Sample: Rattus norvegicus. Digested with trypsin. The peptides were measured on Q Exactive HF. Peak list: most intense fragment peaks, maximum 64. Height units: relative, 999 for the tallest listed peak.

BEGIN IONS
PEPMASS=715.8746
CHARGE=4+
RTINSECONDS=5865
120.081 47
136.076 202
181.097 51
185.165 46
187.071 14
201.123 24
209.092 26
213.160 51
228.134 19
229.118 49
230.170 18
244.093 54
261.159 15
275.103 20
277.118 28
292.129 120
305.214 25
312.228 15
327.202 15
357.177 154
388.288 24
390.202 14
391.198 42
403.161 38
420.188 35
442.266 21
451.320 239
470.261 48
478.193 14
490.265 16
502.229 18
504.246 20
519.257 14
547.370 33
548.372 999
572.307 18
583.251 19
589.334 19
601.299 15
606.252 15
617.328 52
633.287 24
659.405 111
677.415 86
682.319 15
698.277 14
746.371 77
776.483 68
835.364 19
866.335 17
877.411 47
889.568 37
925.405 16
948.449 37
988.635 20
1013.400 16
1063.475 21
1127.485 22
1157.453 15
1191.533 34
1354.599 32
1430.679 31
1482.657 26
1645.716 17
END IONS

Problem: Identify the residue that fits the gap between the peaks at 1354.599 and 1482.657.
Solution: That is a gap of 128.058, so it matches glutamine (Q) (residue mass 128.059).

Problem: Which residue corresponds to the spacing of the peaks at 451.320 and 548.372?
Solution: The step is 97.052; proline (P) has residue mass 97.053 and matches it.

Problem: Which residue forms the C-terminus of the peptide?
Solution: K, lysine.

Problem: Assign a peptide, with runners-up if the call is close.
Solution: LDQLFEMADQYQYQVVLVEPK[+304.2071] (confidence 99%)

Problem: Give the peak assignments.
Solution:
- 451.320: y1
- 548.372: y2
- 677.415: y3
- 776.483: y4
- 889.568: y5
- 988.635: y6
- 229.118: b2
- 357.177: b3
- 470.261: b4
- 617.328: b5
- 746.371: b6
- 877.411: b7
- 948.449: b8
- 1063.475: b9
- 1191.533: b10
- 1354.599: b11
- 1482.657: b12
- 1645.716: b13
- 659.405: y3-H2O
- 201.123: a2
- 442.266: a4
- 589.334: a5
- 185.165: int(VL-CO)
- 187.071: int(AD)
- 213.160: int(VL)
- 228.134: int(QV)
- 244.093: int(DQ)
- 261.159: int(LF)
- 277.118: int(FE)
- 292.129: int(QY)
- 312.228: int(VVL)
- 327.202: int(QVV)
- 390.202: int(LFE)
- 391.198: int(YQV)
- 420.188: int(QYQ)
- 478.193: int(ADQY)
- 490.265: int(YQVV)
- 504.246: int(DQLF)
- 519.257: int(QYQV)
- 583.251: int(QYQY)
- 120.081: immonium F
- 136.076: immonium Y
- 305.214: cleaved tag

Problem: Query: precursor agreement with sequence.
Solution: Calculation gives m/z 715.8745, hence an error of +0.1 ppm.

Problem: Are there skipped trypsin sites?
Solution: It has none.

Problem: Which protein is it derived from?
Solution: 2',3'-cyclic-nucleotide 3'-phosphodiesterase (Cnp, P13233), residues 130 to 150.

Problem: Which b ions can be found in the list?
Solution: b2, b3, b4, b5, b6, b7, b8, b9, b10, b11, b12 and b13.